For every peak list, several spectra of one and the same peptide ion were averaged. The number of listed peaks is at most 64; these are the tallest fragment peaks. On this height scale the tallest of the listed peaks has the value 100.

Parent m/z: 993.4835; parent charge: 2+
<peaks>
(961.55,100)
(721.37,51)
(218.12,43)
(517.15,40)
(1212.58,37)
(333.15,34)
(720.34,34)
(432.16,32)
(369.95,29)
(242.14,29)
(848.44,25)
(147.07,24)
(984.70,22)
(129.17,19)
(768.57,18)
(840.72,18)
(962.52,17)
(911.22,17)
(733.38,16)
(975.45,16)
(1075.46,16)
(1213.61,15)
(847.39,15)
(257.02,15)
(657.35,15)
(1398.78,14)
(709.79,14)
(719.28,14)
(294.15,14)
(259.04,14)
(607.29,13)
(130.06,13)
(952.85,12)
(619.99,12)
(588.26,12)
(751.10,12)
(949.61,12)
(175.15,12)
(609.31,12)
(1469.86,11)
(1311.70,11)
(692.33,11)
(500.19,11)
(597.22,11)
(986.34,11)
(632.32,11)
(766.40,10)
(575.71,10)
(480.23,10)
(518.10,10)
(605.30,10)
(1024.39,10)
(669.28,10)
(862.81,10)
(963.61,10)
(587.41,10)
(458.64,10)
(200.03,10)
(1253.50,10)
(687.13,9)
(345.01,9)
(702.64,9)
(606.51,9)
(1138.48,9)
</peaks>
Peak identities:
mz,ion
147.07,y1+ +K
218.12,y2+ +A
333.15,y3+ +D
432.16,y4+ +V
632.32,y6+ +TV
733.38,y7+ +T
848.44,y8+ +D
1075.46,y10+ +LN
1212.58,y11+ +H
1311.70,y12+ +V
1398.78,y13+ +S
1469.86,y14+ +A
242.14,b2+ +(ac)-AQ
517.15,b4+ +QM(ox)
588.26,b5+ +A
911.22,b8+ +SVH
1024.39,b9+ +L
1138.48,b10+ +N
1253.50,b11+ +D
200.03,y2-H2O+
500.19,b4-NH3+
984.70,p-H2O++
518.10,b4+ isotope
1213.61,y11+ isotope
Leading candidate: (ac)-AQQM(ox)ASVHLNDTTVVDAK [0.99]
PTMs: acetylation on the N-terminus and oxidation on M4
Intensity explained: 42%
Cleavages seen: 14 of 17
Residues whose order the peaks leave open: A1-Q2, Q3-M4, T13-V14

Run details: Material from Zea mays was analysed. The technique used to fragment the peptides was HCD. Fragment m/z values are accurate only to about 0.5.